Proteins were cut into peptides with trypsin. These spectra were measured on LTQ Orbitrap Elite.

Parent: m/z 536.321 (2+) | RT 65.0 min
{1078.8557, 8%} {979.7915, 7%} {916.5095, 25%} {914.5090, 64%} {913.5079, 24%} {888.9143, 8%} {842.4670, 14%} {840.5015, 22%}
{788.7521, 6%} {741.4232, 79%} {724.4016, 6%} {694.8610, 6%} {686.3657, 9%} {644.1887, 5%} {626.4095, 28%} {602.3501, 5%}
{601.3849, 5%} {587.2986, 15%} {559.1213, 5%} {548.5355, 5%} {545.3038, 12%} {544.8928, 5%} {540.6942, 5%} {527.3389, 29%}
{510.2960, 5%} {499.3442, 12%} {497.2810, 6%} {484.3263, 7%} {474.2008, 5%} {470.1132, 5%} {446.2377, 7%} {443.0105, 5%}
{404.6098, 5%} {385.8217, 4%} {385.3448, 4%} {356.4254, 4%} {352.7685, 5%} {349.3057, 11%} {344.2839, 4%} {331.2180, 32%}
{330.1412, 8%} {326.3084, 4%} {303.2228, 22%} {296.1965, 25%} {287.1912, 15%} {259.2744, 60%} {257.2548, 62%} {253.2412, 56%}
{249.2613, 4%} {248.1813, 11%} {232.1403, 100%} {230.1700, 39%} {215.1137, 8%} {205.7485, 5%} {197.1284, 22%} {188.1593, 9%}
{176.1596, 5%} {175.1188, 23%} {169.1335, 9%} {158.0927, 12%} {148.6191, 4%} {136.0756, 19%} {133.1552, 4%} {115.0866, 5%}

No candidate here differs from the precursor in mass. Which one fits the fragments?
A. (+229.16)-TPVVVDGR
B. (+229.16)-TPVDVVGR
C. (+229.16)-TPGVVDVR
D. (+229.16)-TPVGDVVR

It's A: (+229.16)-TPVVVDGR. How many b and y ions match? 9 for A, 7 for B, 3 for C and 5 for D.

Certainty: 98%
What each peak is: 158.09 [y(1)-NH3]; 175.12 [y(1)]; 215.11 [y(2)-NH3]; 230.17 [intact tag]; 232.14 [y(2)]; 296.20 [internal-PVV]; 303.22 [a(1)]; 330.14 [y(3)-NH3]; 331.22 [b(1)]; 446.24 [y(4)]; 499.34 [a(3)]; 527.34 [b(3)]; 545.30 [y(5)]; 626.41 [b(4)]; 724.40 [y(7)-NH3]; 741.42 [y(7)]; 840.50 [b(6)]